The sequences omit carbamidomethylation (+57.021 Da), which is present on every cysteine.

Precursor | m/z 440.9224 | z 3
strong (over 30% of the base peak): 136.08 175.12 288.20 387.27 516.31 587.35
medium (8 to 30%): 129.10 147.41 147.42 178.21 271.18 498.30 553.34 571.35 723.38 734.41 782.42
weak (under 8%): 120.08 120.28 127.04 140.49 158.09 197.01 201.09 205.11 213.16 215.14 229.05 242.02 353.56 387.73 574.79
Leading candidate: KLELSYAEVLR
ID confidence: 99%
Close rivals: n/a
Modified residues: none | Theoretical neutral mass: 1319.7449 Da | Error: +0.4 ppm | Explained intensity: 75% | Bonds covered: 6 of 10 | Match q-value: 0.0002 | Precursor neutral mass: 1319.745 Da | Stretches of unproven order: K1-S5
Labelled peaks: Y immonium 136.08, y1-NH3 158.09, y1 175.12, int(AE) 201.09, int(VL) 213.16, y2-NH3 271.18, y2 288.20, y3 387.27, y4-H2O 498.30, y4 516.31, b5-H2O 553.34, b5 571.35, y5 587.35, b6 734.41

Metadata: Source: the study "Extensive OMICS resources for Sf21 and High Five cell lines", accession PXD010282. Species in the dataset: Spodoptera frugiperda and Trichoplusia ni. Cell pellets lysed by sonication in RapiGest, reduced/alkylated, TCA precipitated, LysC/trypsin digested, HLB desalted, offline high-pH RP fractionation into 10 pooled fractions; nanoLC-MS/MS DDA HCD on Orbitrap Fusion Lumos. Sample details: strain: High Five; material: cells; extract: tryptic peptides, high pH reversed-phase prefractionated; method: MaxQuant Andromeda peak list, HCD FTMS. The enzyme used for digestion was trypsin. Where isotope peaks gave a fragment's charge, it was converted to its singly charged m/z.